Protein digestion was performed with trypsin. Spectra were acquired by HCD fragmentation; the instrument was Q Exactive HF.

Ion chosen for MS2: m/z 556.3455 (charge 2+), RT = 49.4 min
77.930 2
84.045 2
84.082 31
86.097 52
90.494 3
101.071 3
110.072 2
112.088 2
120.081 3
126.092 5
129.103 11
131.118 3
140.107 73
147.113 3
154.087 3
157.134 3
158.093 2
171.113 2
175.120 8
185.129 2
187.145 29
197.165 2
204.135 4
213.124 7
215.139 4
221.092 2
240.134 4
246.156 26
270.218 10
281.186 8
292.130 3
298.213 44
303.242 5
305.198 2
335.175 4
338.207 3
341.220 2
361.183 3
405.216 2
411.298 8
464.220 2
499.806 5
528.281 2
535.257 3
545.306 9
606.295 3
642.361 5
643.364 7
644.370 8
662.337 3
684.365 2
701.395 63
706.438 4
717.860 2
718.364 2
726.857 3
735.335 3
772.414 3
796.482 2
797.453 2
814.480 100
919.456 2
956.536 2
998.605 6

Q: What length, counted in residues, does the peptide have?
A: A total of 9 residues.

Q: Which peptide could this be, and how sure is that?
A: LK[+56.0262]LGVK[+56.0262]DAR, probability 0.90

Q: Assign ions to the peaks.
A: y1 at 175.12 | y2 at 246.16 | y3 at 361.18 | y4 at 545.31 | y5 at 644.37 | y6 at 701.40 | y7 at 814.48 | y8 at 998.61 | y8++ at 499.81 | b2 at 298.21 | b3 at 411.30 | y1-NH3 at 158.09 | y4-NH3 at 528.28 | y6-NH3 at 684.37 | y7-NH3 at 797.45 | b2-NH3 at 281.19 | a2 at 270.22 | internal LG at 171.11 | internal GVK[+56.0262] at 341.22 | L/I immonium at 86.10 | R-NH3 immonium at 112.09

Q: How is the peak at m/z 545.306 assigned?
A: The peak at m/z 545.306 is y4: the last 4 residues (KDAR), charge 1+.

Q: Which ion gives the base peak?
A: m/z 814.480 is identified as y7, representing the last 7 residues (LGVKDAR), charge 1+.

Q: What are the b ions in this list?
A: b2 and b3.

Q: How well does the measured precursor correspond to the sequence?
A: Calculated m/z: 556.3453; error: +0.3 ppm.